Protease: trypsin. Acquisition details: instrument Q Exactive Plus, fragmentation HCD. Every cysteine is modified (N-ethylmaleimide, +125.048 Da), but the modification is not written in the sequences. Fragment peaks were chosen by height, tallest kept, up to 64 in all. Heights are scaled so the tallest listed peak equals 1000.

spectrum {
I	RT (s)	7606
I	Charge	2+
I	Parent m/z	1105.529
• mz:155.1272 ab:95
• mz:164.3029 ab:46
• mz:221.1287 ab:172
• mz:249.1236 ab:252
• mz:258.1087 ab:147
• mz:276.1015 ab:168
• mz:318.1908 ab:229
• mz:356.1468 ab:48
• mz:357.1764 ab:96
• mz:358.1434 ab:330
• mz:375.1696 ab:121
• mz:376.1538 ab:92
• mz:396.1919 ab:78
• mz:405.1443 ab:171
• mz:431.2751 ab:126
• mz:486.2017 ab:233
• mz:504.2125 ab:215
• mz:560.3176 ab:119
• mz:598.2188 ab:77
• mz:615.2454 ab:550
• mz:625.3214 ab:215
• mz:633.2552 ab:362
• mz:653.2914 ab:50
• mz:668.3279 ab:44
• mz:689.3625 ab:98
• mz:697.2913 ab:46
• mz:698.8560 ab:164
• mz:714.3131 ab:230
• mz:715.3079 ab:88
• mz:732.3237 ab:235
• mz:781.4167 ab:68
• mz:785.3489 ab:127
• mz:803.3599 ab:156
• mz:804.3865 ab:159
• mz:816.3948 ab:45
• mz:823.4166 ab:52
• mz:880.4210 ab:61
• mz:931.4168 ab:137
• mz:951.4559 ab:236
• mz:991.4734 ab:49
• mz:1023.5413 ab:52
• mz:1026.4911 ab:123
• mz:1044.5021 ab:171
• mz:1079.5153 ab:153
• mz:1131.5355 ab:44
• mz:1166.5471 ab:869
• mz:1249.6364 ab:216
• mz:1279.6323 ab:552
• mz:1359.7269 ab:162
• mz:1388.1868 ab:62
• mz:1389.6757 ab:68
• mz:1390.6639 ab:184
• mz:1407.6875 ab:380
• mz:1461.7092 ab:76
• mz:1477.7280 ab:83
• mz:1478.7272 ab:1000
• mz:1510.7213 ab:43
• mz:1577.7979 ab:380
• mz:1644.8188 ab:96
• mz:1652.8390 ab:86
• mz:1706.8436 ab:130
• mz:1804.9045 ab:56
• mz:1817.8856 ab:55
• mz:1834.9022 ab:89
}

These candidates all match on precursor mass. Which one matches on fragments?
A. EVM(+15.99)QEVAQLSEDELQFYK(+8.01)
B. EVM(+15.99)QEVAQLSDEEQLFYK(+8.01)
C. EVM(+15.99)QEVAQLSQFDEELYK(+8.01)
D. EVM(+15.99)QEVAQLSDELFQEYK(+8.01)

Selected: C, EVM(+15.99)QEVAQLSQFDEELYK(+8.01). How many b and y ions does each candidate match? 19 for A, 19 for B, 24 for C and 19 for D.

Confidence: confident
Marked peaks: [(1478.7272, "y12"), (1166.5471, "y9"), (1279.6323, "y10"), (615.2454, "b5-H2O"), (1407.6875, "y11"), (1577.7979, "y13"), (633.2552, "b5"), (358.1434, "b3-H2O"), (951.4559, "y7"), (732.3237, "b6"), (486.2017, "b4-H2O"), (714.3131, "b6-H2O"), (318.1908, "y2"), (504.2125, "b4"), (1390.6639, "y11-NH3"), (1044.5021, "b9"), (405.1443, "int. M(+15.99)QE"), (276.1015, "int. M(+15.99)Q"), (804.3865, "y6"), (803.3599, "b7"), (1079.5153, "y8"), (258.1087, "int. QE"), (931.4168, "b8"), (1706.8436, "y14"), (785.3489, "b7-H2O"), (431.2751, "y3"), (1026.4911, "b9-H2O"), (375.1696, "int. VM(+15.99)Q"), (560.3176, "y4"), (689.3625, "y5"), (357.1764, "int. QEV"), (155.1272, "y1"), (376.1538, "b3"), (1834.9022, "y15"), (1461.7092, "y12-NH3"), (1389.6757, "y11-H2O"), (1817.8856, "y15-NH3"), (991.4734, "y16++"), (1131.5355, "b10"), (668.3279, "b6-CH4SO")]